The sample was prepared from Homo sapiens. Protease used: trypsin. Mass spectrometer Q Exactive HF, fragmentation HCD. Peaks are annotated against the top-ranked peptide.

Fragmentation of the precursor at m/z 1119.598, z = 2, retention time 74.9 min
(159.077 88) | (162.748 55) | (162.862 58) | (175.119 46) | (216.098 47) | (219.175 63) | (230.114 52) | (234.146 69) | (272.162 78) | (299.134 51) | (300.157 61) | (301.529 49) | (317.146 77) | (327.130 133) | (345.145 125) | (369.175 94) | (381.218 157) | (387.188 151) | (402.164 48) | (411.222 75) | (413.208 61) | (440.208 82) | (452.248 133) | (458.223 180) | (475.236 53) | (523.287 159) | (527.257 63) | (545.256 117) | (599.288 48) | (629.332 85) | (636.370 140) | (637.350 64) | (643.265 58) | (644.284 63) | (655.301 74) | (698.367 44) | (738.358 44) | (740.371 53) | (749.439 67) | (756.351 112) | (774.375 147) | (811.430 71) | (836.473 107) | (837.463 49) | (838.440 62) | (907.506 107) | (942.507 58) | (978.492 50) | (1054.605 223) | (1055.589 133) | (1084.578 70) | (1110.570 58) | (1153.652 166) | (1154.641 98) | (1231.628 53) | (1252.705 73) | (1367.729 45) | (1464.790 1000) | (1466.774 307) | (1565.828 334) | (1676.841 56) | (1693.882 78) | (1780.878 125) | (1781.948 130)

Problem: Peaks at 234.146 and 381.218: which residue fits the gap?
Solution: A residue mass of 147.068, that of phenylalanine (F), matches the observed gap of 147.072.

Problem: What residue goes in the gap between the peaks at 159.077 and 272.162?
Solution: Subtraction gives 113.085, which matches the residue mass of leucine or isoleucine (L/I) (113.084).

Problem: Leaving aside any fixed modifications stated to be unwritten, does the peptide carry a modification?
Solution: No, nothing to report.

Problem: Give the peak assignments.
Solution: 1464.79 (y14); 1565.83 (y15); 1054.61 (y10); 458.22 (b5); 1153.65 (y11); 523.29 (y5); 381.22 (y3); 387.19 (b4); 774.38 (b8); 636.37 (y6); 452.25 (y4); 545.26 (b6); 756.35 (b8-H2O); 836.47 (y8); 369.18 (b4-H2O); 159.08 (b2); 629.33 (internal-PDVVFA); 440.21 (b5-H2O); 272.16 (b3); 317.15 (internal-SQT); 411.22 (internal-PDVV); 655.30 (b7-H2O); 1252.71 (y12); 234.15 (y2); 838.44 (y16-H2O++); 300.16 (internal-AID); 1110.57 (precursor-H2O++); 230.11 (internal-QT); 299.13 (internal-SQT-H2O); 402.16 (internal-DASQ); 216.10 (internal-SQ)

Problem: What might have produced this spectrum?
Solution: SAIDASQTPDVVFASILAAFSK [99%]